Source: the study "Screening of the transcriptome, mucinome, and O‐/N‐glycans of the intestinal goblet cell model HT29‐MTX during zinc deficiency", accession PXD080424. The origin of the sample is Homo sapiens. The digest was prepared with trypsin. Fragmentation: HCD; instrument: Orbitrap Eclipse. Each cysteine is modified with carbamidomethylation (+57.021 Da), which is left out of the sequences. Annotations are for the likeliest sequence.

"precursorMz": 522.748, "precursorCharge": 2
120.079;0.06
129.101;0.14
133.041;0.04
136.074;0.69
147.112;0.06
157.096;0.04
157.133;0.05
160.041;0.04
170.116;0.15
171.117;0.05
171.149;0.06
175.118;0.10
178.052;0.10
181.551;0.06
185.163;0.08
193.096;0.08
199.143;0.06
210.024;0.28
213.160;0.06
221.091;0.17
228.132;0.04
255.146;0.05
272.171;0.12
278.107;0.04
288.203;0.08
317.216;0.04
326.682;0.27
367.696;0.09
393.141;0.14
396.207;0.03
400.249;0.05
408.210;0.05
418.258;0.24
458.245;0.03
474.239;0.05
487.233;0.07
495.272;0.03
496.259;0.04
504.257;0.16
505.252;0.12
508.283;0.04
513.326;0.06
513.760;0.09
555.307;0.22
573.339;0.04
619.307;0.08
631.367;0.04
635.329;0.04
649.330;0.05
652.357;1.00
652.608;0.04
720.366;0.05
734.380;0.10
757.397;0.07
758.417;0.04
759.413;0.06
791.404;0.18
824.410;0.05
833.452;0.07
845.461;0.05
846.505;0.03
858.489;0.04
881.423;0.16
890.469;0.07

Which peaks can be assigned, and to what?
175.118 = y1 +R; 272.171 = y2 +P; 458.245 = y3 +W; 555.307 = y4 +P; 652.357 = y5 +P; 326.682 = y5^2; 824.410 = y7 +GD; 881.423 = y8 +G; 221.091 = b2 +YG; 393.141 = b4 +GD; 255.146 = y2-17; 635.329 = y5-17; 193.096 = a2; 136.074 = imm Y

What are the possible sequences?
YGGDPPWPR
ID confidence: 0.99

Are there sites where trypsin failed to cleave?
No missed cleavages.